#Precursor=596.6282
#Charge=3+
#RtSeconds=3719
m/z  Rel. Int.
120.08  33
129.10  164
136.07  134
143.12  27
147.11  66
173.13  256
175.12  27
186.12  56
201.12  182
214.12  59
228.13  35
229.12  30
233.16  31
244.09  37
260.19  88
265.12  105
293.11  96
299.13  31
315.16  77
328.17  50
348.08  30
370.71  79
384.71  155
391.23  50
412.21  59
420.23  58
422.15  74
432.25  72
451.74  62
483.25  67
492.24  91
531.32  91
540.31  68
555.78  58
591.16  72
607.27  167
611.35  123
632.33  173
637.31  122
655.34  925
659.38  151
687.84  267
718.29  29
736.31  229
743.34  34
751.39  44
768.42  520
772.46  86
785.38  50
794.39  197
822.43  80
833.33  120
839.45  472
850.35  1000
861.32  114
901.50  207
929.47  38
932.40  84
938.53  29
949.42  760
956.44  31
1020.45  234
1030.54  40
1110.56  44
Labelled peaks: 147.11 = y1; 260.19 = y2; 492.24 = y4; 607.27 = y5; 736.31 = y6; 850.35 = y7; 949.42 = y8; 1020.45 = y9; 229.12 = b2; 655.34 = b6; 328.17 = b6²⁺; 768.42 = b7; 384.71 = b7²⁺; 839.45 = b8; 420.23 = b8²⁺; 938.53 = b9; 129.10 = y1-H2O; 833.33 = y7-NH3; 932.40 = y8-NH3; 751.39 = b7-NH3; 822.43 = b8-NH3; 201.12 = a2; 186.12 = VN-CO internal; 214.12 = VN internal; 228.13 = NL internal; 244.09 = NE internal; 299.13 = PSN internal; 315.16 = SNL internal; 348.08 = EDC internal; 412.21 = PSNL internal; 483.25 = PSNLA internal
Best candidate: DLKPSNLAVNEDCELK
Confidence: 0.99
PTMs: none
Chemical formula: C75H126N20O28S
Error: -8.0 ppm
Backbone bonds with an ion: 10 of 15
Protein match: Mitogen-activated protein kinase 14 (Mapk14, P47811)

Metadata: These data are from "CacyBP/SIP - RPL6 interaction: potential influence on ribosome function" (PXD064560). Sample organism: Mus musculus. The study asks whether CacyBP/SIP interacts with ribosomal proteins and affects ribosome function. FLAG-tagged CacyBP/SIP, or empty FLAG vector as control, was expressed in mouse neuroblastoma NB2a cells, immunoprecipitated with anti-FLAG resin, and co-purifying proteins were identified by mass spectrometry. Conditions of this sample: strain: NB2a neuroblastoma cell line; material: cell lysate. Enzyme: trypsin.